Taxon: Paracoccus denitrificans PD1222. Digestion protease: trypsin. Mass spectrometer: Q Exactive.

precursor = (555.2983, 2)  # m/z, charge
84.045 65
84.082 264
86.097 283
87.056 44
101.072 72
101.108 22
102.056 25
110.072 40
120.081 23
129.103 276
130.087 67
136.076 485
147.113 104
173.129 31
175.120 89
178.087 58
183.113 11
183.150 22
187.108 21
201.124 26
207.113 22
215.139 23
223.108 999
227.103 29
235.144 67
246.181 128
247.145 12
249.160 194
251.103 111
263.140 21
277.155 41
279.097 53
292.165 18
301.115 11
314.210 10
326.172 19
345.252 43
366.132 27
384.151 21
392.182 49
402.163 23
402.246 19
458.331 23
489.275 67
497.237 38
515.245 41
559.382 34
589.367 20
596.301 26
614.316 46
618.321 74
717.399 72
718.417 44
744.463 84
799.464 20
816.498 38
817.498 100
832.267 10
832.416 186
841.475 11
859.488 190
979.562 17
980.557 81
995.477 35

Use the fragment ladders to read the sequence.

With a charge of 2+, the precursor at m/z 555.2983 amounts to 1108.582 Da as a neutral molecule.

y series, read from the C-terminus, beginning at water plus a proton (19.018):
y1 147.113: +128.095 = K
y2 246.181: +99.068 = V
y3 345.252: +99.071 = V
y4 458.331: +113.079 = L/I
y5 559.382: +101.051 = T
y7 744.463: +185.081 = a gap (could be A + N, or G + Q, in either order)
y8 859.488: +115.025 = D
Final y -> MH+: 250.10 = a gap (could be S + Y, in either order)

b-ion series, N-terminus onward, starting at 1.007 (a proton):
b2 251.103: +250.096 = a gap (could be S + Y, in either order)
b3 366.132: +115.029 = D

Partial sequence: {250.096}D{185.081}TLVVK. Each L may be isoleucine.

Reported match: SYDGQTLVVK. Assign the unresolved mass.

Gap 250.096 -> SY (250.095)
Gap 185.081 -> GQ (185.080)
The whole peptide comes to 1108.576 Da, against 1108.582 measured.

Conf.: confident, 99%
Identified fragments: a(2) at 223.108, imm Y at 136.076, imm L/I at 86.097, y(1)-H2O at 129.103, imm K-NH3 at 84.082, y(8) at 859.488, y(2) at 246.181, b(2) at 251.103, y(1) at 147.113, y(7) at 744.463, imm Q at 101.072, y(1)-NH3 at 130.087, imm Q-NH3 at 84.045, int(YD) at 279.097, y(3) at 345.252, y(5) at 559.382, b(3) at 366.132, int(TL) at 215.139, int(DGQT) at 402.163, y(4) at 458.331, imm K at 101.108, int(DGQ) at 301.115, y(8)-H2O at 841.475, int(TLV) at 314.210